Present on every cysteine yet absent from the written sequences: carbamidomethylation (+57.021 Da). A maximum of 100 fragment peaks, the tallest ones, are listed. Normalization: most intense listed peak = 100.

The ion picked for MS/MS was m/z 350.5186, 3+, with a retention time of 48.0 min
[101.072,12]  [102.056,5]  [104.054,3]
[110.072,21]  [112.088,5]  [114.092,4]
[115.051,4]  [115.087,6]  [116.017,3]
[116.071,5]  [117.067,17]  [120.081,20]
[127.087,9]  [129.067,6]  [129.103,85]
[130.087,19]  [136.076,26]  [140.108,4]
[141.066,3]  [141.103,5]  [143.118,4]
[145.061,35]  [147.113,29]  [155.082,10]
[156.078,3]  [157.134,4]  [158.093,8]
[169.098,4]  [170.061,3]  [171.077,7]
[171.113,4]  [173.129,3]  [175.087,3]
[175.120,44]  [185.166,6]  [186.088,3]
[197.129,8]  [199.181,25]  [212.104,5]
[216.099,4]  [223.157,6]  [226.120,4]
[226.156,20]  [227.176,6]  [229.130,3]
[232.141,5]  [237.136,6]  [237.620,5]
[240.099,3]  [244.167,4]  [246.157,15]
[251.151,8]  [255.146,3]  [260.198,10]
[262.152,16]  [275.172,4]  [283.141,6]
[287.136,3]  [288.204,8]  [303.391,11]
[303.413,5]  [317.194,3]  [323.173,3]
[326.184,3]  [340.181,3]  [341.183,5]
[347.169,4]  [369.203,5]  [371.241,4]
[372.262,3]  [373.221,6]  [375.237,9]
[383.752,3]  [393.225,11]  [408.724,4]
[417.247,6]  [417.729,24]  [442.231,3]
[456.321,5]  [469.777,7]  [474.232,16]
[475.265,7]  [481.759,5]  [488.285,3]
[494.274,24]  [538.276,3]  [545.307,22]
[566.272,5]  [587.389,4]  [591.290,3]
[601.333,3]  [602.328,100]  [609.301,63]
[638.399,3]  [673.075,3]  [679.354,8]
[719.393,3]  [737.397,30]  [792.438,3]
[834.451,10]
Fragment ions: y1 at 175.120 | y2 at 246.157 | y3 at 393.225 | y4 at 494.274 | y5 at 609.301 | y6 at 737.397 | y6²⁺ at 369.203 | y7 at 834.451 | y7²⁺ at 417.729 | y9²⁺ at 481.759 | b2 at 145.061 | b3 at 216.099 | y1-NH3 at 158.093 | y2-NH3 at 229.130 | y5-H2O at 591.290 | y6-H2O at 719.393 | y7-H2O²⁺ at 408.724 | a2 at 117.067 | int(GAP) at 226.120 | int(PKD) at 341.183 | int(PKDT) at 442.231 | imm R-NH3 at 112.088 | imm F at 120.081
Best match: SGAPKDTFAR (99%)
Modifications: none; Elemental formula: C45H72N14O15; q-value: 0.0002; Protein: Electron transfer flavoprotein-ubiquinone oxidoreductase (Etf-QO, Q7JWF1); Protein positions: 213-222; Observed mass: 1048.534 Da; Residues whose order the peaks leave open: none

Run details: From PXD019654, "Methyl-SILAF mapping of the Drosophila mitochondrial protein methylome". Biological source: Drosophila melanogaster. Larvae grown on holidic food with light or isotope-labelled serine; total larval proteins reduced, alkylated, trypsin-digested, desalted on C18; LC-MS/MS on Q Exactive HF. enzyme=trypsin. The method of fragmentation was HCD.